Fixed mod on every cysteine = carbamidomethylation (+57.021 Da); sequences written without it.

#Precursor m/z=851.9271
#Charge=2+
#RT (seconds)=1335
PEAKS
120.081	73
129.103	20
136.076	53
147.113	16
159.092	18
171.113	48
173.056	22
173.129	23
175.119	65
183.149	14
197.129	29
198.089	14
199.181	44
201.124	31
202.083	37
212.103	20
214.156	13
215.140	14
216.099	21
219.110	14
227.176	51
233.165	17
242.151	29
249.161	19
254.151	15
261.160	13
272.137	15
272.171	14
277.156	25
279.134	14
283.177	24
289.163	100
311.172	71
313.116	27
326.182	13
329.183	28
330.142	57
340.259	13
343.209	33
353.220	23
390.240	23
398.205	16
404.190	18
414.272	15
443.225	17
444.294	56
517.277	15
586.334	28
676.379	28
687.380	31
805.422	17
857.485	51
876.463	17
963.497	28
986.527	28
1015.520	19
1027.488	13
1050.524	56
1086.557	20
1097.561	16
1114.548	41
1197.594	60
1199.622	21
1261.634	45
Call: IGASIFSSAESFAM[+15.9949]IR
Certainty: almost certain
Modified residues: oxidation on M14
Formula: C75H119N19O24S
Error: +0.0 ppm
Backbone bonds with an ion: 8 of 15
Ion assignments:
* 175.119 = y1
* 1027.488 = y9
* 171.113 = b2
* 242.151 = b3
* 329.183 = b4
* 676.379 = b7
* 963.497 = b10
* 1050.524 = b11
* 1197.594 = b12
* 805.422 = y7-CH4SO
* 876.463 = y8-CH4SO
* 311.172 = b4-H2O
* 214.156 = a3
* 198.089 = int. GAS-H2O
* 216.099 = int. GAS
* 120.081 = immonium F

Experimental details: Digestion enzyme: trypsin. Fragment spectra were generated by HCD and measured on Q Exactive.